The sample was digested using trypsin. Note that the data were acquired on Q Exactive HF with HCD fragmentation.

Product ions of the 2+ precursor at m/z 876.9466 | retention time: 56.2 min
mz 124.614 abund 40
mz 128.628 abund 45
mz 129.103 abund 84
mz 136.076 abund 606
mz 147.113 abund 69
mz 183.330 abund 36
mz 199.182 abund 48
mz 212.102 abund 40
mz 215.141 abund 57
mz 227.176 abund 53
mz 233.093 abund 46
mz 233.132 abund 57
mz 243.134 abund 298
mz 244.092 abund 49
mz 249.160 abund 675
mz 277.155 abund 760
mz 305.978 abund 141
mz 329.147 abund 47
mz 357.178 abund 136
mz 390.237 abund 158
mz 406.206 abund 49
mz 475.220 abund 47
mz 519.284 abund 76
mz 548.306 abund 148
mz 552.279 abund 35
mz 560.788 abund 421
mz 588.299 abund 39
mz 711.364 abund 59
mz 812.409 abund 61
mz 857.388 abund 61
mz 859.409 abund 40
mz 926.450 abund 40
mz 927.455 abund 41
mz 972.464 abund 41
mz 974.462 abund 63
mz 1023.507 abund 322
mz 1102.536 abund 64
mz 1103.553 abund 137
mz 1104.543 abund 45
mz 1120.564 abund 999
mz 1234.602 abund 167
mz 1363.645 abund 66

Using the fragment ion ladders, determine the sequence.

In neutral form, the 2+ precursor at m/z 876.9466 has a mass of 1751.879 Da.

y series (read from the C-terminus; start 19.018, water plus a proton):
y1 147.113: +128.095 = K
y? 548.306: +401.193 = a gap that this step does not resolve
y? 711.364: +163.058 = Y
y? 812.409: +101.045 = T
y? 926.450: +114.041 = N
y? 1023.507: +97.057 = P
y? 1120.564: +97.057 = P
y? 1234.602: +114.038 = N
y? 1363.645: +129.043 = E
Remaining mass between the last y ion and MH+: 389.24 = a gap that this step does not resolve

b series (read from the N-terminus; start 1.007, a proton):
b2 277.155: +276.148 = tentatively L/I + Y, order unknown
b3 390.237: +113.082 = L/I
b4 519.284: +129.047 = E

So far the sequence reads [276.148]LENPPNTY[401.193]K, with masses in place of the unread parts. L is written for L/I.

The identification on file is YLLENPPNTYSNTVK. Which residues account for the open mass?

YL accounts for the 276.148 gap (calc. 276.147).
SNTV accounts for the 401.193 gap (calc. 401.191).
Whole peptide: calculated 1751.873 Da, measured 1751.879.

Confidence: high
Fragment ions: y1 147.113, y5 548.306, y6 711.364, y7 812.409, y8 926.450, y9 1023.507, y10 1120.564, y10^2+ 560.788, y11 1234.602, y12 1363.645, b2 277.155, b3 390.237, b4 519.284, y1-H2O 129.103, y10-H2O 1102.536, y10-NH3 1103.553, y10-NH3^2+ 552.279, a2 249.160, int(LL-CO) 199.182, int(NP) 212.102, int(LL) 227.176, int(LE) 243.134, int(EN) 244.092, int(LEN) 357.178, imm(Y) 136.076, y8 M+1 927.455